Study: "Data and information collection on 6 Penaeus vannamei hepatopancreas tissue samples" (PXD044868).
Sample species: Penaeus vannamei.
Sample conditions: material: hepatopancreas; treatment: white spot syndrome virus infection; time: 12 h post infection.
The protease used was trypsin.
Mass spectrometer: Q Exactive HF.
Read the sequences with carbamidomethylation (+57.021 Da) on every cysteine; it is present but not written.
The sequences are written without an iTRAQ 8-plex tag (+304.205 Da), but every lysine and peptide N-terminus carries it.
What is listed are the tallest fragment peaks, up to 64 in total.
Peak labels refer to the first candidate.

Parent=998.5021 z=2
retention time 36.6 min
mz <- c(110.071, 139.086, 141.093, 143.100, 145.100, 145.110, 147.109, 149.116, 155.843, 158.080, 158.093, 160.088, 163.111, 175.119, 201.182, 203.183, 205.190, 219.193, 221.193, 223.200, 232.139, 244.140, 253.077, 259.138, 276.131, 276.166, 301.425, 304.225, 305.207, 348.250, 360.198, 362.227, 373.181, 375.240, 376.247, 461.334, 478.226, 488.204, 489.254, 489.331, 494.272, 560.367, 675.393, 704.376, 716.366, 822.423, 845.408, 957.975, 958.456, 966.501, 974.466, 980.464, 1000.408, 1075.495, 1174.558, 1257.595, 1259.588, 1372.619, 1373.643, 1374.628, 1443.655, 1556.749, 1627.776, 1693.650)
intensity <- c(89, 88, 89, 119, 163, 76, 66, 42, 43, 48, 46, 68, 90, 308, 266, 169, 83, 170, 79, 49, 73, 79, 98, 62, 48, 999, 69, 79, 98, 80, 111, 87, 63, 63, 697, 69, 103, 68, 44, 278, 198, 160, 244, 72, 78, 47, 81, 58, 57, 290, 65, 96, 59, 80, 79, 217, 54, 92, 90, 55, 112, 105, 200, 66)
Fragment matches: 158.09 y1-NH3 | 175.12 y1 | 232.14 y2 | 348.25 a1 | 360.20 y3 | 376.25 b1 | 461.33 a2 | 489.33 b2 | 560.37 b3 | 675.39 b4 | 716.37 y6 | 822.42 b5 | 845.41 y7 | 966.50 precursor-CH4SO^2 | 1075.50 y9 | 1174.56 y10 | 1257.60 y11-CH4SO | 1372.62 y12-CH4SO | 1443.66 y13-CH4SO | 1556.75 y14-CH4SO
ID: ALADM(+15.99)VTEENLEQGR (confidence 0.99)
Error: +0.5 ppm | Bond coverage: 11 of 14 | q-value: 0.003 | Source protein: Malic enzyme (C7M84_009761, A0A423T5V2) | Species: Penaeus vannamei | Neutral mass: 1994.990 Da